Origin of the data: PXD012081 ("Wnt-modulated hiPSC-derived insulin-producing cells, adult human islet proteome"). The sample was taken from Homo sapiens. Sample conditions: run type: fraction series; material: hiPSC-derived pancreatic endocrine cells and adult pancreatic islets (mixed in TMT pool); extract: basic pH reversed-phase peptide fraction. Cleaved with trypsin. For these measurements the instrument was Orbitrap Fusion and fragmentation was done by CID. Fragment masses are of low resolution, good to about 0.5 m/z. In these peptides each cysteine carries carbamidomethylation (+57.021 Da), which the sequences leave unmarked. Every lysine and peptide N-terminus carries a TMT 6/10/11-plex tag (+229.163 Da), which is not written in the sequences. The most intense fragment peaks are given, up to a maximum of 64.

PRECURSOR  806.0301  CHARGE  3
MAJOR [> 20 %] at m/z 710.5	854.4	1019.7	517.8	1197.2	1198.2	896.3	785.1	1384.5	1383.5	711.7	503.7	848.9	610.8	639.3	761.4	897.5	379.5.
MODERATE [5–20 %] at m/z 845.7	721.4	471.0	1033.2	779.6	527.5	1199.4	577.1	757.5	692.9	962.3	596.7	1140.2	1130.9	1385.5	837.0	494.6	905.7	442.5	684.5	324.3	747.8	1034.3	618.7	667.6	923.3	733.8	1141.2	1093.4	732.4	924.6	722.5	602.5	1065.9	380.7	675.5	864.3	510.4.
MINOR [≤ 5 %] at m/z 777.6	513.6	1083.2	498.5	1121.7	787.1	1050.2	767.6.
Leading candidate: GPGGPDWHWGGCSDNIDFGR
Estimated probability: 0.99
Also possible: n/a
Mods: only the fixed ones | Chemical formula: C103[13C]4H147N30[15N]O32S | Monoisotopic mass: 2415.0654 Da | Precursor error: +1.3 ppm | Explained intensity: 43% | Cleavages seen: 12 of 19 | Taxon: Homo sapiens | Precursor neutral mass: 2415.068 Da
Ions assigned: 710.5: b6, 1019.7: b17++, 1197.2: y11, 1198.2: y11 M+1, 896.3: b7, 1384.5: y12 M+1, 1383.5: y12, 610.8: b9++, 639.3: b10++, 721.4: y6, 962.3: b16++, 1140.2: y10, 905.7: b15++, 747.8: b12++, 667.6: b11++, 923.3: y8, 1141.2: y10 M+1, 722.5: y6 M+1, 1121.7: b19++